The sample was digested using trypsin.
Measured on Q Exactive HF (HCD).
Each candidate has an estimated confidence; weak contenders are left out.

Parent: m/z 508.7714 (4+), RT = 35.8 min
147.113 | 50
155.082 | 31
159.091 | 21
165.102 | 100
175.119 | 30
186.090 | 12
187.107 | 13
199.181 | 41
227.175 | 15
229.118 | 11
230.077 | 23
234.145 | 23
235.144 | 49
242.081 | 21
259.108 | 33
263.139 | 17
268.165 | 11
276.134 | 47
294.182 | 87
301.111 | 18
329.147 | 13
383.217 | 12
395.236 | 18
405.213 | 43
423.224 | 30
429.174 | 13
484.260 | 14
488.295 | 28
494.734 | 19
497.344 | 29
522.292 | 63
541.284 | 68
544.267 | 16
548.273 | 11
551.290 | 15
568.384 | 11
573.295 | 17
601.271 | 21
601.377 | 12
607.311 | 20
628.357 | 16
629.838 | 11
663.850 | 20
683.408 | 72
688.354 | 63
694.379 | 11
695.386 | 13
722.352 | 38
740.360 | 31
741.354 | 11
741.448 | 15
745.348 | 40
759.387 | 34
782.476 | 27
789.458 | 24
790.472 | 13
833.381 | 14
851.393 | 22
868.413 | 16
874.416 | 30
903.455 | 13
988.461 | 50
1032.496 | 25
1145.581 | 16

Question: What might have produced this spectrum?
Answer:
1. KLAALADVYVNDAFGTAHR	almost certain, 99%

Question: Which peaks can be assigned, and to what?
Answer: 683.408 -> b(7) | 541.284 -> y(5) | 688.354 -> y(6) | 988.461 -> y(9) | 276.134 -> internal-AFG | 759.387 -> y(7) | 874.416 -> y(8) | 175.119 -> y(1) | 497.344 -> b(5) | 782.476 -> b(8) | 663.850 -> b(13)-18^2+ | 494.734 -> y(9)^2+ | 544.267 -> y(10)^2+ | 484.260 -> y(4) | 329.147 -> internal-VND | 383.217 -> y(3) | 568.384 -> b(6)

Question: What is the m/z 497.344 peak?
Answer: mz=497.344; ion=b(5); description=the first 5 residues (KLAAL), charge 1+